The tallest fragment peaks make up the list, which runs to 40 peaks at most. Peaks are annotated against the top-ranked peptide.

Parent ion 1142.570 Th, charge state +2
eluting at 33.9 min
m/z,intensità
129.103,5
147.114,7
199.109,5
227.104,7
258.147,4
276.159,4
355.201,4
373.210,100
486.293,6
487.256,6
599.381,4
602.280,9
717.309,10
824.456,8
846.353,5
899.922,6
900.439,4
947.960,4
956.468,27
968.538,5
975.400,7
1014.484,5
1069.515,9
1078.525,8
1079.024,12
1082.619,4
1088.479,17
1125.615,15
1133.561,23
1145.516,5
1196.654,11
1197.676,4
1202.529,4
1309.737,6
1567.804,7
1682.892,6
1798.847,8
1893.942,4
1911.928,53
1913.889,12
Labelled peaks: 147.11 is y1, 276.16 is y2, 373.21 is y3, 486.29 is y4, 599.38 is y5, 1082.62 is y9, 1196.65 is y11, 1309.74 is y12, 1567.80 is y14, 1014.48 is y18^2+, 1078.53 is y19^2+, 487.26 is b4, 602.28 is b5, 717.31 is b6, 846.35 is b7, 975.40 is b8, 1088.48 is b9, 1145.52 is b10, 1202.53 is b11, 1798.85 is b16, 899.92 is b16^2+, 1911.93 is b17, 956.47 is b17^2+, 1069.52 is b19^2+, 129.10 is y1-H2O, 258.15 is y2-H2O, 968.54 is y8-NH3, 355.20 is b3-NH3, 1893.94 is b17-H2O, 947.96 is b17-NH3^2+, 1133.56 is prec-H2O^2+, 199.11 is int(PE-CO), 227.10 is int(PE), 1079.02 is y19^2+ isotope
Possible identities: {"KKDDDDEEIGGPKEELIPEK": 0.99}
Mods: none | Share of listed intensity explained: 89% | Protein: N-alpha-acetyltransferase 15, NatA auxiliary subunit (NAA15, Q9BXJ9) | Location: 627-646 | Order not shown by the fragments: P12-E15

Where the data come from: Origin (species): Homo sapiens. Protease: trypsin. The fragmentation method was HCD.